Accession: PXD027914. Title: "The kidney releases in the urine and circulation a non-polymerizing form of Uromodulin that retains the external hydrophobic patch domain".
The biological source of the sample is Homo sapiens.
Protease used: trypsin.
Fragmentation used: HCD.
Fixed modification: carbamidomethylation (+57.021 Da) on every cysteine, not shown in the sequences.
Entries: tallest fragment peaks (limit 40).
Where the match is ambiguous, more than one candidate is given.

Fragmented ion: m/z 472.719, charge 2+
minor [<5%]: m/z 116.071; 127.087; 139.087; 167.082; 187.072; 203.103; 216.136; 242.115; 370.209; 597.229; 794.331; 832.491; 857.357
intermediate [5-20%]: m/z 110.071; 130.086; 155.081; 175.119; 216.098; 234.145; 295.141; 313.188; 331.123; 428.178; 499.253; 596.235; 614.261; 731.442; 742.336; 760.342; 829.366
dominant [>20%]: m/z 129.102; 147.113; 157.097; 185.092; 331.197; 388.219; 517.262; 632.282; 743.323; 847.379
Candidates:
1. PSQDEGPSK (confidence 0.99)
PTMs: none
Elemental formula: C38H61N11O17
Monoisotopic mass: 943.4247 Da
Explained intensity: 91%
Cleavages seen: 8 of 8
Protein match: Polymeric immunoglobulin receptor (PIGR, P01833)
Residues: 507-515
Organism: Homo sapiens
Measured neutral mass: 943.423 Da
Termini: one end was not made by the enzyme
Identified fragments:
* 847.379 = y8+
* 388.219 = y4+
* 157.097 = a2+
* 129.102 = y1-H2O+
* 632.282 = y6+
* 331.197 = y3+
* 517.262 = y5+
* 147.113 = y1+
* 743.323 = y7-NH3+
* 185.092 = b2+
* 130.086 = y1-NH3+
* 760.342 = y7+
* 499.253 = y5-H2O+
* 234.145 = y2+
* 428.178 = b4+
* 829.366 = y8-H2O+
* 742.336 = y7-H2O+
* 295.141 = b3-H2O+
* 313.188 = y3-H2O+
* 155.081 = int GP
* 331.123 = int SQD
* 216.098 = int SQ
* 596.235 = b6-H2O+
* 216.136 = y2-H2O+
* 370.209 = y4-H2O+
* 167.082 = b2-H2O+
* 127.087 = int GP-CO
* 187.072 = int EG
* 242.115 = int GPS